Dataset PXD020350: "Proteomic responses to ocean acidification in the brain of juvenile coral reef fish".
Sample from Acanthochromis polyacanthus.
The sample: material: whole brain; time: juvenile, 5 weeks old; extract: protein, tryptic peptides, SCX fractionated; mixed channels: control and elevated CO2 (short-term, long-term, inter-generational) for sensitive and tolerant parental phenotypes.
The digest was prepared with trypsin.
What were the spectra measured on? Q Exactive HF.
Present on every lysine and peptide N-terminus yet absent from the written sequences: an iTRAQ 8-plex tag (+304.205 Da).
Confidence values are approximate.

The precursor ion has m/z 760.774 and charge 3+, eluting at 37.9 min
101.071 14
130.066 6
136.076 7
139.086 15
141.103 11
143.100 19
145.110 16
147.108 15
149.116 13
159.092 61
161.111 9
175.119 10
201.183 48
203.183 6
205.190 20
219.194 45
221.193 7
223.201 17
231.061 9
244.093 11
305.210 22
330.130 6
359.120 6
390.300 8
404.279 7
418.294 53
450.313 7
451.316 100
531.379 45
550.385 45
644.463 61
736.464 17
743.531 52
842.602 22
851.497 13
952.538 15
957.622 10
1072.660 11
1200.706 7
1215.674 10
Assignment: ILLVVDDQQTDWVK
How sure: very strong
Formula: C90[13C]14H170N24[15N]2O30
Intensity explained: 67%
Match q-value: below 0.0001
Source protein: Synapsin-1 (A0A3Q1FM25)
Residues: 99-112
Protein's organism: Acanthochromis polyacanthus
Precursor neutral mass: 2279.300 Da
Fragment matches: 101.071 immonium Q; 159.092 immonium W; 231.061 int DD; 244.093 int DQ; 305.210 intact tag; 330.130 int VDD; 359.120 int DDQ; 390.300 a1; 418.294 b1; 451.316 y1; 531.379 b2; 550.385 y2; 644.463 b3; 736.464 y3; 743.531 b4; 842.602 b5; 851.497 y4; 952.538 y5; 957.622 b6; 1072.660 b7; 1200.706 b8